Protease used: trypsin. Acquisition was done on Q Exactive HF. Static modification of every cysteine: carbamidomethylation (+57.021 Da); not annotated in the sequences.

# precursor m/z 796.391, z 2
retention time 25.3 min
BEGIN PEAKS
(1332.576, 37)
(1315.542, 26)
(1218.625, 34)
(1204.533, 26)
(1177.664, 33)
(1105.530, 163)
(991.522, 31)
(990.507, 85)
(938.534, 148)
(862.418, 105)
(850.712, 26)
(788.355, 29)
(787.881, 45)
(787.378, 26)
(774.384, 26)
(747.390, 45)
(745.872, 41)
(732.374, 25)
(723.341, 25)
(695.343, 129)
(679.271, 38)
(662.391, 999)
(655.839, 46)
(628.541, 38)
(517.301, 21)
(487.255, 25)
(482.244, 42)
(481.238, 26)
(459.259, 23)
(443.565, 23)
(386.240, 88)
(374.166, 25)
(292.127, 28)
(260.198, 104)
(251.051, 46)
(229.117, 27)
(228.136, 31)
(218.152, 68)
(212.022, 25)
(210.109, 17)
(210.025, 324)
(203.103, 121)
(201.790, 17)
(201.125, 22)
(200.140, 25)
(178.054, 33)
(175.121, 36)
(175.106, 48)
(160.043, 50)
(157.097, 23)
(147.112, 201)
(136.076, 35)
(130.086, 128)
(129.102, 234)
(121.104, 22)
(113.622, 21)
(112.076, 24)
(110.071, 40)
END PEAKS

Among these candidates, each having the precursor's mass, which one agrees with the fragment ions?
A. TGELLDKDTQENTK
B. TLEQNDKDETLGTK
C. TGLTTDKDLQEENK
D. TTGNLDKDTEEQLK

D, peptide TTGNLDKDTEEQLK. Matches (b and y ions) = 5 for A, 3 for B, 3 for C and 16 for D.

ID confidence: 99%
Assignments:
129.10	y1-H2O
130.09	y1-NH3
147.11	y1
175.11	a2
203.10	b2
260.20	y2
374.17	b4
459.26	a5
487.26	b5
517.30	y4
695.34	y12^2
723.34	b13^2
745.87	y13^2
747.39	y6
787.38	p-H2O^2
787.88	p-NH3^2
862.42	y7
990.51	y8
1105.53	y9
1204.53	b11
1218.63	y10
1315.54	b12-NH3
1332.58	b12